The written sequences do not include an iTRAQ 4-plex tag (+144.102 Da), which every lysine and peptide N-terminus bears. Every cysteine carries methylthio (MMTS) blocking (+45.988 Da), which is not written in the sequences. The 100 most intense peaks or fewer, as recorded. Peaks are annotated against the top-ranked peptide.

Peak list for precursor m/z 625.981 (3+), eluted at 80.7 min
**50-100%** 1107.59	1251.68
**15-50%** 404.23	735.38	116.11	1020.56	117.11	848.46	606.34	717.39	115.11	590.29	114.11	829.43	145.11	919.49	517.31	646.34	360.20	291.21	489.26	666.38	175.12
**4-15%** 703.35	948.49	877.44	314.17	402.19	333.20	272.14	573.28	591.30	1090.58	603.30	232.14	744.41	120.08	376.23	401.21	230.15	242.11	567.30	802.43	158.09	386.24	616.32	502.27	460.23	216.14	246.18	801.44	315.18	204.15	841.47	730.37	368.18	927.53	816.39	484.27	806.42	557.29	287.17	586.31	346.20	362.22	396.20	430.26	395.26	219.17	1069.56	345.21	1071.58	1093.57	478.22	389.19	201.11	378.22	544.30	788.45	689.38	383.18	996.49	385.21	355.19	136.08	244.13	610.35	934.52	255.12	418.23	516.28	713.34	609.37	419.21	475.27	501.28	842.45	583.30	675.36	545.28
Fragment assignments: 175.12 = y1 +R, 590.29 = y5, 877.44 = y8 +SSI, 948.49 = y9 +A, 395.26 = b2 +IH, 666.38 = b5 +VDG, 829.43 = b6 +Y, 158.09 = y1-NH3, 272.14 = y2-NH3, 842.45 = b15-H2O 2+, 136.08 = Y immonium, 145.11 = cleaved tag, 114.11 = tag reporter, 115.11 = tag reporter, 116.11 = tag reporter, 117.11 = tag reporter
Potential peptides:
* IHVDGYVASSIATENR (prob. 90%)
Modifications: only the fixed ones; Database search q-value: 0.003; Organism: Acidithiobacillus ferrooxidans; Measured neutral mass: 1874.921 Da

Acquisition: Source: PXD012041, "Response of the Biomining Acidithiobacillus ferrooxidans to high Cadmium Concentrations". This sample is of Acidithiobacillus ferrooxidans ATCC 53993 origin. Proteins were subjected to digestion with trypsin. MS instrument: TripleTOF 5600.